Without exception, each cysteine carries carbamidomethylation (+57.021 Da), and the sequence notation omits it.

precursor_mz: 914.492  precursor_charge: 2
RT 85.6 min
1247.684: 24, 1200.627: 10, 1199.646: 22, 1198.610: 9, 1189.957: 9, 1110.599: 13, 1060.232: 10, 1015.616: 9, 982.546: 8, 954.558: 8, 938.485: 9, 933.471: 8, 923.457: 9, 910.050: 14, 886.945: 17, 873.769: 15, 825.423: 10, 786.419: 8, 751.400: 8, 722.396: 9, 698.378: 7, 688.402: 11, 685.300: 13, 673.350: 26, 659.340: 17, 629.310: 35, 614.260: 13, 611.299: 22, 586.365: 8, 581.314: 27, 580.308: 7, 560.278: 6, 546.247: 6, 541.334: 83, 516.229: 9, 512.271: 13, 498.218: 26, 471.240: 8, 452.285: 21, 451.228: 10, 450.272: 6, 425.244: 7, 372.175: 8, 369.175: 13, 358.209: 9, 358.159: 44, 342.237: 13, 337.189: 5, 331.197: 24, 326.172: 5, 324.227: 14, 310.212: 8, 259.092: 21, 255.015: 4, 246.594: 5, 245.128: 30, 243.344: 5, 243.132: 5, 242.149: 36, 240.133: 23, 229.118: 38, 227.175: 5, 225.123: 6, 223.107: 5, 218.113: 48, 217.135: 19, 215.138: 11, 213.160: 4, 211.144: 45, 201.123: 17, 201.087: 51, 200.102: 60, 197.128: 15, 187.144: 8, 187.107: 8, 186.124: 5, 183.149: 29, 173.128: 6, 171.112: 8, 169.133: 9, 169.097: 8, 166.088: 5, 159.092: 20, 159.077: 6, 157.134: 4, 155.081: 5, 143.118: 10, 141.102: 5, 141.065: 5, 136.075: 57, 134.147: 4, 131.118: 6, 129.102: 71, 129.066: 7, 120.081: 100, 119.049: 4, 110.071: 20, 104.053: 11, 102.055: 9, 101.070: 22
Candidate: VEELSAPVLSDFPLLQA, probability 0.99
Elemental formula: C84H134N18O27
Theoretical neutral mass: 1826.9666 Da
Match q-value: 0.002
Source protein: Glutathione S-transferase A4 (Gsta4, P24472)
Taxon: Mus musculus
Order not shown by the fragments: V1-E2, S5-A6, P7-V8, L9-D11, P13-L14, Q16-A17
Assignments: 101.070 -> immonium Q, 102.055 -> immonium E, 120.081 -> immonium F, 200.102 -> y(2)-H2O, 201.087 -> y(2)-NH3, 201.123 -> a(2), 218.113 -> y(2), 229.118 -> b(2), 310.212 -> internal-PVL, 324.227 -> internal-PLL, 331.197 -> y(3), 358.159 -> b(3), 358.209 -> internal-FPL, 372.175 -> internal-EEL, 452.285 -> internal-PLLQ, 471.240 -> b(4), 512.271 -> internal-PVLSD, 541.334 -> y(5), 611.299 -> b(6)-H2O, 629.310 -> b(6), 659.340 -> internal-PVLSDF, 688.402 -> y(6), 825.423 -> b(8), 1199.646 -> y(11)

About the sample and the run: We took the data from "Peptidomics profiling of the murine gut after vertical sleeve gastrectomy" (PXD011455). The biological material was derived from Mus musculus. Recorded for this sample: extract: 80% acetonitrile supernatant, HLB solid phase extraction, reduced and alkylated peptides. Digestion: none; peptides measured without protease treatment. Spectrometer: Q Exactive.